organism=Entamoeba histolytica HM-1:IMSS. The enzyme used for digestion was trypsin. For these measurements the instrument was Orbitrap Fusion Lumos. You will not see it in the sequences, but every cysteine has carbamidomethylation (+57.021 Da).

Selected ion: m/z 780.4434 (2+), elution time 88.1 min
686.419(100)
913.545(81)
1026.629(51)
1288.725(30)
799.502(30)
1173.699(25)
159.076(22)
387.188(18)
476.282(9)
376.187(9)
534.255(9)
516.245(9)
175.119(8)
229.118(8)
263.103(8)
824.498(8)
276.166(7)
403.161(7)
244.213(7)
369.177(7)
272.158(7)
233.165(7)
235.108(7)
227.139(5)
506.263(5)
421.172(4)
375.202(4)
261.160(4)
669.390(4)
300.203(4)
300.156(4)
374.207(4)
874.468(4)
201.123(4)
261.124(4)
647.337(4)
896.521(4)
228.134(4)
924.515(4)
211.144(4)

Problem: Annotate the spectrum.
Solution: 175.119 [y1] | 276.166 [y2] | 476.282 [y4] | 686.419 [y6] | 799.502 [y7] | 913.545 [y8] | 1026.629 [y9] | 1173.699 [y10] | 1288.725 [y11] | 159.076 [b2] | 272.158 [b3] | 387.188 [b4] | 534.255 [b5] | 647.337 [b6] | 874.468 [b8] | 669.390 [y6-NH3] | 896.521 [y8-NH3] | 369.177 [b4-H2O] | 516.245 [b5-H2O] | 506.263 [a5] | 201.123 [internal-IS] | 211.144 [internal-LP] | 228.134 [internal-LN] | 229.118 [internal-LD] | 233.165 [internal-FL-CO] | 235.108 [internal-DF-CO] | 261.160 [internal-FL] | 263.103 [internal-DF] | 300.156 [internal-ALD] | 375.202 [internal-FLN] | 376.187 [internal-LDF]

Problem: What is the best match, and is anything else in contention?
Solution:
1. SALDFLNLPISITR [99%]

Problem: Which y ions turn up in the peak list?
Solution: y1, y2, y4, y6, y7, y8, y9, y10 and y11.

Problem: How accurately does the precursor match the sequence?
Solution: That is an error of +0.2 ppm, since the calculated m/z is 780.4432.

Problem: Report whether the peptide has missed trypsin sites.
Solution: No site was missed.